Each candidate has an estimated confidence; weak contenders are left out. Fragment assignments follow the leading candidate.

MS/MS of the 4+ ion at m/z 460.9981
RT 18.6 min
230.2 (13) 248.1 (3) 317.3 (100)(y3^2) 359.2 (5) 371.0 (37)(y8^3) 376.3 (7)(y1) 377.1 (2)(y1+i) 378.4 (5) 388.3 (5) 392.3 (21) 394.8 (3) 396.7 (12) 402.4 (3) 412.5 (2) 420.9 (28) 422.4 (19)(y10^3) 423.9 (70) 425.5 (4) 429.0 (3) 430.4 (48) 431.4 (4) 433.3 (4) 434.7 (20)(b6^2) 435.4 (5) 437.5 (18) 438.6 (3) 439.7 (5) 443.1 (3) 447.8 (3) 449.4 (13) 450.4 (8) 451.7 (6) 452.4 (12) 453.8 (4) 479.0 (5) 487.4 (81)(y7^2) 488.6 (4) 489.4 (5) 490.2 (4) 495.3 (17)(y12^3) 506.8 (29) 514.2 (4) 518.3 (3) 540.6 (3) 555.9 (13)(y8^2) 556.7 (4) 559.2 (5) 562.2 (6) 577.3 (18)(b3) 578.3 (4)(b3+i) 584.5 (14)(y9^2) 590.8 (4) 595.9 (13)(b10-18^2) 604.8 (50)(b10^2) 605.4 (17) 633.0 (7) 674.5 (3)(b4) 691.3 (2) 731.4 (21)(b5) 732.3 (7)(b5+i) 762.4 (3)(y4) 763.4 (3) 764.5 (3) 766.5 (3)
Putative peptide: [TMT6plex]-EMSPGHGPGETRK[TMT6plex]
Chance of being right: 99%
Mods: a TMT 6/10/11-plex tag on the N-terminus and a TMT 6/10/11-plex tag on K13; Elemental formula: C72[13C]8H131N21[15N]2O24S; Monoisotopic mass: 1839.9667 Da; Intensity explained: 50%; Protein match: Band 4.1-like protein 2 (Epb41l2, O70318); Neutral mass: 1839.963 Da

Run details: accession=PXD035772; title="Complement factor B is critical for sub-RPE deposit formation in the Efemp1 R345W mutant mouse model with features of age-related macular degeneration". The sample derives from Mus musculus. The protease here was trypsin. Fragmentation by CID; spectra measured on Orbitrap Fusion Lumos. Fragment masses are of low resolution, good to about 0.5 m/z.